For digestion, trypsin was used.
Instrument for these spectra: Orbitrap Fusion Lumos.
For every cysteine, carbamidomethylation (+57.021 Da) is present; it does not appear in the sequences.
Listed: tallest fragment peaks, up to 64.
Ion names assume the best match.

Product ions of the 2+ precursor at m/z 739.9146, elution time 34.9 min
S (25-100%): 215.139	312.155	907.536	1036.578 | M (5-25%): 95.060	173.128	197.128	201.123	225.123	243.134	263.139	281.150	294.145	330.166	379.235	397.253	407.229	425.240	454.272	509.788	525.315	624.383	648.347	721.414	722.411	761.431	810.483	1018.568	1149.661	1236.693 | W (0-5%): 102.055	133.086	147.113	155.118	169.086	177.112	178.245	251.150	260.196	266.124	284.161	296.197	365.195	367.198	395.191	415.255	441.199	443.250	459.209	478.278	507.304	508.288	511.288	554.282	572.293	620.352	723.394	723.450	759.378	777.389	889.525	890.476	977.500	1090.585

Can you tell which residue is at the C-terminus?
K (lysine).

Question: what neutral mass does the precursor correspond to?
1477.815 Da, which is the difference m/z − 1.00728 multiplied by 2.

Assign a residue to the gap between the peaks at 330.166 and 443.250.
A difference of 113.084 is observed; it matches leucine or isoleucine (L/I), residue mass 113.084.

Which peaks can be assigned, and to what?
y_1 +K 147.113 | y_2 +L 260.196 | y_3 +H 397.253 | y_4 +Q 525.315 | y_5 +V 624.383 | y_6 +V 723.450 | y_7 +S 810.483 | y_8 +P 907.536 | y_8²⁺ 454.272 | y_9 +E 1036.578 | y_10 +I 1149.661 | y_11 +S 1236.693 | b_2 +EI 243.134 | b_3 +S 330.166 | b_4 +I 443.250 | b_5 +E 572.293 | y_4-H2O 507.304 | y_4-NH3 508.288 | y_8-H2O 889.525 | y_9-H2O 1018.568 | y_9-H2O²⁺ 509.788 | b_2-H2O 225.123 | b_3-H2O 312.155 | b_4-H2O 425.240 | b_5-H2O 554.282 | a_1 102.055 | a_2 215.139 | a_4 415.255 | int IS-CO 173.128 | int IS 201.123 | int HL 251.150 | int QH 266.124 | int PSV 284.161 | int VQH 365.195 | int VQHL 478.278 | int PSVVQ 511.288 | int PSVVQH 648.347

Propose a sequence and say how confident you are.
- EISIEPSVVQHLK: 0.99

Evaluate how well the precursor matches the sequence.
The error is +0.4 ppm relative to the theoretical m/z of 739.9143.

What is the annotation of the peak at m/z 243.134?
The peak at m/z 243.134 is assigned to b_2, which represents the first 2 residues (EI), charge 1+.

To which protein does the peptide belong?
Glutamine-dependent NAD(+) synthetase (nadE, A0A2D3LMP4), residues 423 to 435 (other genes whose proteins hold it: 1).